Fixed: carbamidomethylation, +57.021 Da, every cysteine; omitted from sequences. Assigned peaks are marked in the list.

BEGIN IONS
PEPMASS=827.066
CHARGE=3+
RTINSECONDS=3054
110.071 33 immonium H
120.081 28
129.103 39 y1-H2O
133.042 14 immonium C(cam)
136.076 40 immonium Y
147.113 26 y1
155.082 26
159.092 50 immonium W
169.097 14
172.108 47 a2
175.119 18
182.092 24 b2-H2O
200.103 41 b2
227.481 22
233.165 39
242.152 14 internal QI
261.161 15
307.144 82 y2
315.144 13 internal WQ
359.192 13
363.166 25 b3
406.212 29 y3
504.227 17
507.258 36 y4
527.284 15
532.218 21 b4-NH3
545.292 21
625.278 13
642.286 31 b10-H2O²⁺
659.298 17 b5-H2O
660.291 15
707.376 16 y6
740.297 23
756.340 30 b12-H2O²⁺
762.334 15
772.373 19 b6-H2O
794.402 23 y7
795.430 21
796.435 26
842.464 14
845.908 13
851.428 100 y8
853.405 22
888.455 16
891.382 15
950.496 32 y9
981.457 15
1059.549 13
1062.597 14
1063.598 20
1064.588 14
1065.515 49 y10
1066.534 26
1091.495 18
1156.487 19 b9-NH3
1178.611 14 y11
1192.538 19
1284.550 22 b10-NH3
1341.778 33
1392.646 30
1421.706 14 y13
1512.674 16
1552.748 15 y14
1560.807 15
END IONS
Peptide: QAYWQIHMDQLDVGSSLTVCK
P(correct): 99%
Bond coverage: 14 of 20

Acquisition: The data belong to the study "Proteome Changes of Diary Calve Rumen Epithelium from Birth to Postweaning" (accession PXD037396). The sample comes from Bos taurus. Sample details: strain: Holstein; material: rumen epithelium. Proteins were proteolysed with trypsin. Instrument: Q Exactive HF, HCD.